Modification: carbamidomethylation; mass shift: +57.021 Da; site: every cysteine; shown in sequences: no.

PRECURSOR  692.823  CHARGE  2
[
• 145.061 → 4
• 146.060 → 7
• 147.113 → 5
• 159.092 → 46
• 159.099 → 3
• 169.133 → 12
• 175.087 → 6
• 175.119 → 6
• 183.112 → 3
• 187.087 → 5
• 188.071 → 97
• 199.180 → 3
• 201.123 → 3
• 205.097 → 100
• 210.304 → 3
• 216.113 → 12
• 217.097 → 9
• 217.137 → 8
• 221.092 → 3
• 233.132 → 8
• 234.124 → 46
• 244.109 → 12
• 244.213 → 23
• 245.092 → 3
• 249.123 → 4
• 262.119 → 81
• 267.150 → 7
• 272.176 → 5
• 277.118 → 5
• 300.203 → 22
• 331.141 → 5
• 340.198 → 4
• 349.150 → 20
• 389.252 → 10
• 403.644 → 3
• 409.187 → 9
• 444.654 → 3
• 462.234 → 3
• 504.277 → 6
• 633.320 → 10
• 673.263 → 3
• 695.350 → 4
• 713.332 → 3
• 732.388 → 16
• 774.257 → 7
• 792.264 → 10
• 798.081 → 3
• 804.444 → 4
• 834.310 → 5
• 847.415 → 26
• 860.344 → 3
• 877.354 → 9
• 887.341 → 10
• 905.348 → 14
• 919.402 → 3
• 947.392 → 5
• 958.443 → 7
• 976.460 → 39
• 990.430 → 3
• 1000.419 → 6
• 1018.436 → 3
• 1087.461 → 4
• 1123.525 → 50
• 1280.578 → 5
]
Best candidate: NFFEDVEDTIR, almost certain, 99%
Modifications: none; Elemental formula: C61H89N15O22; Intensity explained: 37%; Bond coverage: 8 of 10; Organism: Entamoeba histolytica; Neutral mass: 1383.631 Da; Residues whose order the peaks leave open: N1-F2, T9-I10
Ions assigned: y1 (175.12), a2 (234.12), b2-H2O (244.11), b2-NH3 (245.09), b2 (262.12), y3 (389.25), b3 (409.19), y4 (504.28), y5 (633.32), y6 (732.39), y7 (847.42), y8-H2O (958.44), y8 (976.46), y9 (1123.53)

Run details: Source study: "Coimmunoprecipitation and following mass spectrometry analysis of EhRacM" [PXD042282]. Source organism: Entamoeba histolytica HM-1:IMSS. Sample conditions: strain: HM-1:IMSS; material: trophozoites; genotype: empty vector (pEhEx-HA mock); treatment: DSP crosslinking; medium: BIS medium; extract: anti-HA co-immunoprecipitation eluate. The peptides come from proteins digested with trypsin. Instrument of acquisition: Orbitrap Fusion Lumos.